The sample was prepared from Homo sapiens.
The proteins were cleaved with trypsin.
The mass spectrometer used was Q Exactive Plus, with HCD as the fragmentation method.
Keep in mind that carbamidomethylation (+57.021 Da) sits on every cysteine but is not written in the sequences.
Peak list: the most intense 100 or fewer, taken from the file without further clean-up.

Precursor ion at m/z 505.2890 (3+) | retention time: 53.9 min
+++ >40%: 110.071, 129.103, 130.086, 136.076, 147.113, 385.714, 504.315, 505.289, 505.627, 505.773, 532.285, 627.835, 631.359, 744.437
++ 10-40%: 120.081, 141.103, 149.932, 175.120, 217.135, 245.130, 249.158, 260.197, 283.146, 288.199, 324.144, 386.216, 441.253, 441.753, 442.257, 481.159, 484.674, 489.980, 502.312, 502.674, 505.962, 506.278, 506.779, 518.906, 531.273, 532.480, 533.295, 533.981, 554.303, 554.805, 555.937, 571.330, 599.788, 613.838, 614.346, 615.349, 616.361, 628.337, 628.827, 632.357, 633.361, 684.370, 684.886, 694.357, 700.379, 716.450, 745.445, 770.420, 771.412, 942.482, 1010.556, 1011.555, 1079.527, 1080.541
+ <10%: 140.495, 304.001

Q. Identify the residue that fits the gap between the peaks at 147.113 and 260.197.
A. They sit 113.084 apart, and that matches leucine or isoleucine (L/I) (residue mass 113.084).

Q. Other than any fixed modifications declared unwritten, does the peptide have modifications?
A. The answer is no.

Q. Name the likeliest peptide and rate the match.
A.
1) RLFDVLHEPFLK (confidence 0.99)

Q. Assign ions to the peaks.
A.
505.289	p+++
110.071	imm(H)
744.437	b6
532.285	b4
505.627	p+++ isotope
129.103	y1-H2O
147.113	y1
385.714	y6++
631.359	b5
130.086	y1-NH3
627.835	b10++
441.253	b7++
554.303	b9++
745.445	b6 isotope
770.420	y6
628.337	b10++ isotope
632.357	b5 isotope
613.838	y10-H2O++
120.081	imm(F)
554.805	b9++ isotope
505.962	p+++ 2nd isotope
1010.556	b8
260.197	y2
716.450	a6
615.349	y5-H2O
633.361	b5 2nd isotope
1011.555	b8 isotope
684.370	b11++
217.135	int. PF-CO
245.130	int. PF
386.216	y6++ isotope
442.257	b7++ 2nd isotope
441.753	b7++ isotope

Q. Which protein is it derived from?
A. DNA excision repair protein ERCC-1 (ERCC1, P07992), residues 284 to 295.

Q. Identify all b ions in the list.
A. b4, b5, b6, b7, b8, b9, b10 and b11.